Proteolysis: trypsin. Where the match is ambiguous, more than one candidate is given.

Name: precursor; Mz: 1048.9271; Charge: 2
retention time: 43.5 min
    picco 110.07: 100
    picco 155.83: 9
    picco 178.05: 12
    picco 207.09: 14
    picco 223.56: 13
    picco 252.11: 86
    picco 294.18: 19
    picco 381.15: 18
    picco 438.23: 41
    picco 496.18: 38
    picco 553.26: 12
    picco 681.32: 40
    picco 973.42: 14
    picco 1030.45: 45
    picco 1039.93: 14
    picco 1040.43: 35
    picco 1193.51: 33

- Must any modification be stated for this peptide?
  None to report.

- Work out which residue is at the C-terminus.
  Lysine (K)

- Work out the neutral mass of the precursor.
  Result 2095.840 Da; calc: (m/z − 1.00728) × 2.

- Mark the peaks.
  [(294.18, "y2 +FK"), (438.23, "y4 +GS"), (553.26, "y5 +D"), (681.32, "y7 +GA"), (1030.45, "y10 +GYE"), (1193.51, "y11 +Y"), (252.11, "b2 +HN"), (381.15, "b3 +E"), (496.18, "b4 +D"), (1039.93, "prec-18^2+"), (110.07, "imm H")]

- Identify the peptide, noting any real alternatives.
  - HNEDGSYTYGYEGADGSFK 0.99

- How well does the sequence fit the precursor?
  We calculate m/z 1048.9270, so the error is 0.0 ppm.